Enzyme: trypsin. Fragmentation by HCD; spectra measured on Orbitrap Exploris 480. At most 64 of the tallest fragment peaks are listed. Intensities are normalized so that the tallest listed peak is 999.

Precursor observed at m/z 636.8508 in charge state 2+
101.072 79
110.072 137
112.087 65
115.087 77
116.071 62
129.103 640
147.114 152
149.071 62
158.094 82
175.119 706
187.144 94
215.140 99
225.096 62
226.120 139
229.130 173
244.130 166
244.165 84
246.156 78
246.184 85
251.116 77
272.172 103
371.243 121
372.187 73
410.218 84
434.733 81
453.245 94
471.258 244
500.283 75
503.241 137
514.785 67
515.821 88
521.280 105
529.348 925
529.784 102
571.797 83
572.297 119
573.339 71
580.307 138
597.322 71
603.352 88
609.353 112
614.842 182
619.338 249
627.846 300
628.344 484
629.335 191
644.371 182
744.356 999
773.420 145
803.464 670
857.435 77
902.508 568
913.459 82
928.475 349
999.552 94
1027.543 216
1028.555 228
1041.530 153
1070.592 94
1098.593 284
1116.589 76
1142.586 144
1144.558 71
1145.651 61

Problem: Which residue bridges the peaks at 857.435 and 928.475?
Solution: A gap of 71.040 fits alanine (A), residue mass 71.037.

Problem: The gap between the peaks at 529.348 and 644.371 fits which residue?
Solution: The gap equals 115.023 and corresponds to aspartate (D), which has a residue mass of 115.027.

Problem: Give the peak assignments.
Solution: 175.119 y1 +R, 246.156 y2 +A, 529.348 y5 +IAV, 644.371 y6 +D, 773.420 y7 +E, 529.784 y9²⁺ +RE, 580.307 y10²⁺ +T, 215.140 b2 +IT, 371.243 b3 +R, 500.283 b4 +E, 629.335 b5 +E, 744.356 b6 +D, 857.435 b7 +I, 928.475 b8 +A, 1027.543 b9 +V, 1098.593 b10 +A, 158.094 y1-NH3, 229.130 y2-NH3, 1041.530 y9-NH3, 521.280 y9-NH3²⁺, 1142.586 y10-NH3, 571.797 y10-NH3²⁺, 187.144 a2, 999.552 a9, 1070.592 a10, 627.846 precursor-H2O²⁺, 628.344 precursor-NH3²⁺, 112.087 immonium R-NH3, 1028.555 b9 M+1

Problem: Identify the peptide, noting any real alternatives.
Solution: ITREEDIAVAR, 0.99

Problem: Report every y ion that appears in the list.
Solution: y1, y2, y5, y6, y7, y9 and y10.